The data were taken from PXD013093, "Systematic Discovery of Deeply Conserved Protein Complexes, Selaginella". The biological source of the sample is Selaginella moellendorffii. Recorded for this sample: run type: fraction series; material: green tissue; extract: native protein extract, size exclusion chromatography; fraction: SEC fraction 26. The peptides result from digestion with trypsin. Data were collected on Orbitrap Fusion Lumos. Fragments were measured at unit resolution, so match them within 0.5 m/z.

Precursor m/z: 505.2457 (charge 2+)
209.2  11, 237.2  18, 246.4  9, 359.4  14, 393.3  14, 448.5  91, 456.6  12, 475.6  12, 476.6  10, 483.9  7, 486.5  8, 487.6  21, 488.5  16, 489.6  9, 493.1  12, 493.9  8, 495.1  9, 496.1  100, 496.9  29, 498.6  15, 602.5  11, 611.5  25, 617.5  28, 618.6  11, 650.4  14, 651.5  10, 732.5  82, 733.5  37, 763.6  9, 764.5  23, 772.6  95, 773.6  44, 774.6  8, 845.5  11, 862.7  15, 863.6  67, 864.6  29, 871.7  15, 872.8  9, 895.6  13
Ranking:
* GGYDEELVK	0.99
PTMs: none
Elemental formula: C44H68N10O17
Precursor mass error: +0.5 ppm
Intensity explained: 54%
Protein match: Fructose-bisphosphate aldolase (SELMODRAFT_227983, D8RHD1)
Position in protein: 40-48
Organism: Selaginella moellendorffii
Precursor neutral mass: 1008.477 Da
Residues whose order the peaks leave open: none
Labelled peaks:
209.2  11 <n/a>, 237.2  18 <n/a>, 246.4  9 <y2+>, 359.4  14 <y3+>, 393.3  14 <b4+>, 448.5  91 <y7++>, 456.6  12 <n/a>, 475.6  12 <n/a>, 476.6  10 <n/a>, 483.9  7 <n/a>, 486.5  8 <n/a>, 487.6  21 <n/a>, 488.5  16 <n/a>, 489.6  9 <n/a>, 493.1  12 <n/a>, 493.9  8 <n/a>, 495.1  9 <n/a>, 496.1  100 <precursor-H2O++>, 496.9  29 <n/a>, 498.6  15 <n/a>, 602.5  11 <n/a>, 611.5  25 <n/a>, 617.5  28 <y5+>, 618.6  11 <y5+ isotope>, 650.4  14 <n/a>, 651.5  10 <n/a>, 732.5  82 <y6+>, 733.5  37 <y6+ isotope>, 763.6  9 <n/a>, 764.5  23 <b7+>, 772.6  95 <n/a>, 773.6  44 <n/a>, 774.6  8 <n/a>, 845.5  11 <b8-H2O+>, 862.7  15 <n/a>, 863.6  67 <b8+>, 864.6  29 <b8+ isotope>, 871.7  15 <n/a>, 872.8  9 <n/a>, 895.6  13 <y7+>